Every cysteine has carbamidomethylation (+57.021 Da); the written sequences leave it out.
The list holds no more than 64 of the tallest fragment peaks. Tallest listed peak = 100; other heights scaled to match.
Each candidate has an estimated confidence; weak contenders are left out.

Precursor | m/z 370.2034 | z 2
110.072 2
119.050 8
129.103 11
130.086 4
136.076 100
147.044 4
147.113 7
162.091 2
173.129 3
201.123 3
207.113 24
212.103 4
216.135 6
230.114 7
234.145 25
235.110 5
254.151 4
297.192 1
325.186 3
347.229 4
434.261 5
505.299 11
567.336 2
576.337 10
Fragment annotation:
ion	m/z
y1	147.113
y2	234.145
y3	347.229
y4	434.261
y5	505.299
y6	576.337
b2	235.110
y1-H2O	129.103
y1-NH3	130.086
y2-H2O	216.135
a2	207.113
int SI-CO	173.129
int SI	201.123
int AAS-H2O	212.103
int AAS	230.114
Y immonium	136.076
Rank 1: YAASISK
ID confidence: almost certain
Mass error: +1.4 ppm
Share of listed intensity explained: 90%
From protein: 5-methyltetrahydropteroyltriglutamate--homocysteine S-methyltransferase (met-8, Q1K5P6)
Organism: Neurospora crassa

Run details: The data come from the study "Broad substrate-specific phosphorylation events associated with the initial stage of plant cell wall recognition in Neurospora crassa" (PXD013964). The analysed material came from Neurospora crassa. Sample conditions: strain: FGSC 2489; genotype: wild type; medium: Vogel's salts, pre-grown on 2% sucrose; treatment: D-galacturonic acid + L-rhamnose; dose: 1 mM each; time: 2 minute. The proteins were cleaved with trypsin. Instrument for these spectra: Q Exactive.